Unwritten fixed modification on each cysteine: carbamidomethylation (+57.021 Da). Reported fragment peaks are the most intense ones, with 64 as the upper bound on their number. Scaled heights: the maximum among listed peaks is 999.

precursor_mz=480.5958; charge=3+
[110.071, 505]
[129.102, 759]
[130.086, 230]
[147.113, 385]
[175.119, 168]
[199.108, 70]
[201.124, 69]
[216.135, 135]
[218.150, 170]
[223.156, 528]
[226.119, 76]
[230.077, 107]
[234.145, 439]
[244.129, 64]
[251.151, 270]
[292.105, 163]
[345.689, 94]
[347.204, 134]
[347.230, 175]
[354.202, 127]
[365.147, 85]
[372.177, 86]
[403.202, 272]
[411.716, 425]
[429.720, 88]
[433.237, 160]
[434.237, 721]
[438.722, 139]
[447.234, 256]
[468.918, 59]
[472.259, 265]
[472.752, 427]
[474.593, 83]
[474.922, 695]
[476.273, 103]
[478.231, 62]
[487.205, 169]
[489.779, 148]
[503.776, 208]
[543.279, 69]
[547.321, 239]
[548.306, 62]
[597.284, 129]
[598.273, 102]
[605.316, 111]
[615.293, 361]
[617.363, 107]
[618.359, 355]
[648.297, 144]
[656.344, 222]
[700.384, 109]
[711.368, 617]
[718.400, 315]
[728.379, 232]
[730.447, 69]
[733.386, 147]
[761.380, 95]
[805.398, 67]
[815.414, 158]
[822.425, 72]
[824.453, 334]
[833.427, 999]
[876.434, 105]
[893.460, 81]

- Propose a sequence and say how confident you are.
  KIDLKQS[Phospho]LSLSK [high, 85%]; KIDLKQSLS[Phospho]LSK [very low, 10%]
These differ only in where the modification sits.

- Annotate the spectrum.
  y1-H2O 129.10, parent-NH3³⁺ 474.92, y2 234.15, y1 147.11, b7²⁺ 447.23, y1-NH3 130.09, y11²⁺ 656.34, b8²⁺ 503.78, y3 347.23, b7-NH3²⁺ 438.72, y2-H2O 216.14, b7-NH3 876.43, parent-H2O³⁺ 474.59, b7 893.46

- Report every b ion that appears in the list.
  b7 and b8.

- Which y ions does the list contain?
  y1, y2, y3 and y11.

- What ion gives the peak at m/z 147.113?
  m/z 147.113 is assigned as y1, that is, the last residue (K), charge 1+.

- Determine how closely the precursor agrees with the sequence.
  Calculated m/z 480.6005 implies an error of -9.8 ppm.